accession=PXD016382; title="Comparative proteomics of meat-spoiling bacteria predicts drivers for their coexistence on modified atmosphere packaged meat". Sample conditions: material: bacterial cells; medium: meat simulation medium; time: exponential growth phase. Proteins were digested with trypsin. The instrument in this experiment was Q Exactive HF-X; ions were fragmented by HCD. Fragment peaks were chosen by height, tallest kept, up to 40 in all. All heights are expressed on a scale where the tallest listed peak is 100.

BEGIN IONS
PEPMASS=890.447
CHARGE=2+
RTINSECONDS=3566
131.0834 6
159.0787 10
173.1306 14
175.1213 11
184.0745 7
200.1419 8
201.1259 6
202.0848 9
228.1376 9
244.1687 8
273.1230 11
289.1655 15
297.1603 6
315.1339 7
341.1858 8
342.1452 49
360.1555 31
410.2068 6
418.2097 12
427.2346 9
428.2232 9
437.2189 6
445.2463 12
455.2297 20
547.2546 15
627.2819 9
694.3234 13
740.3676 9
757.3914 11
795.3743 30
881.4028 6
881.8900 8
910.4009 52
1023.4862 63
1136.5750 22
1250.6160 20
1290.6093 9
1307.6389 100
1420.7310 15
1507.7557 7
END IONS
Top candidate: SANSIGNLLDTFEENR, probability 0.90
Modifications: none; Molecular formula: C74H118N22O29; Monoisotopic mass: 1778.8435 Da; Intensity explained: 87%; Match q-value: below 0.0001; Precursor neutral mass: 1778.879 Da
Identified fragments: 175.12 (y1); 289.17 (y2); 418.21 (y3); 547.25 (y4); 694.32 (y5); 795.37 (y6); 910.40 (y7); 1023.49 (y8); 1136.58 (y9); 1250.62 (y10); 1307.64 (y11); 1420.73 (y12); 1507.76 (y13); 159.08 (b2); 273.12 (b3); 360.16 (b4); 757.39 (b8); 1290.61 (y11-17); 342.15 (b4-18); 455.23 (b5-18); 627.28 (b7-17); 740.37 (b8-17); 131.08 (a2); 173.13 (internal SI-28); 184.07 (internal NS-18); 200.14 (internal NL-28); 201.13 (internal SI); 202.08 (internal NS); 228.14 (internal NL)